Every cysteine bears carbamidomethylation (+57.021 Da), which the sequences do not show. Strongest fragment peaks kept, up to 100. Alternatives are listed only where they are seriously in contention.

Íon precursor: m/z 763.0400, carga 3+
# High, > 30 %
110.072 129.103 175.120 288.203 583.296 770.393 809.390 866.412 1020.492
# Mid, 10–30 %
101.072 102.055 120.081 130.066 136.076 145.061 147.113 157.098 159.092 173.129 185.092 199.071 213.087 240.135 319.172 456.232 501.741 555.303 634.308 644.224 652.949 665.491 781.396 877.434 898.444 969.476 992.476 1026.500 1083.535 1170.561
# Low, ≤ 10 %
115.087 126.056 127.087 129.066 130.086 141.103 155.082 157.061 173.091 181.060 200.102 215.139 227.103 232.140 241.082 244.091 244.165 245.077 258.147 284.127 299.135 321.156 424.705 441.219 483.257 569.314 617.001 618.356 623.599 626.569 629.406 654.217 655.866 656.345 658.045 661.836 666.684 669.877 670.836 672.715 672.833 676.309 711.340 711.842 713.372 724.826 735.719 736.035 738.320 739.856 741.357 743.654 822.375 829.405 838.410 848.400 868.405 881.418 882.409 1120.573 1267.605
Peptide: [Acetyl]-AGAGRGAPEGPGPSGGAQGGSIHSGR (very high, 99%)
Modified residues: acetylation on the N-terminus
Calculated monoisotopic mass: 2286.0850 Da
Precursor mass error: +5.8 ppm
Source protein: Sulfiredoxin-1 (SRXN1, Q9BYN0)
Taxon: Homo sapiens
Neutral mass: 2286.098 Da
Order not fixed by the main ion series: A1-G4, R5-A7, P8-E9, P11-G12
Ions assigned:
866.412	b10
583.296	b7
110.072	H immonium
770.393	y8
809.390	b9
175.120	y1
1020.492	b12
555.303	a7
898.444	y9
1083.535	y12
634.308	y14 2+
456.232	y4
319.172	y3
101.072	Q immonium
781.396	a9
185.092	int PS
102.055	E immonium
1170.561	y13
501.741	b12-H2O 2+
1026.500	y11
969.476	y10
157.098	int PS-CO
240.135	int GSI-H2O
145.061	int SG
713.372	y7
441.219	y9-NH3 2+
284.127	int PEG
155.082	int GP
258.147	int GSI
127.087	int GP-CO
1267.605	y14
838.410	a10
569.314	y5
848.400	b10-H2O
656.345	y6
227.103	int PE
739.856	y17 2+
711.842	y16 2+ 13C
881.418	y9-NH3
299.135	b4
711.340	y16 2+
129.066	int GA
200.102	int AQ
232.140	y2
424.705	b10-H2O 2+

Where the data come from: The sample was taken from Homo sapiens. The sample: strain: ZR-75-1; material: cultured breast cancer cells; health: breast carcinoma cell line; method: label-free LC-MS/MS, Q Exactive. Proteolysis was carried out with trypsin. Fragmentation type: HCD.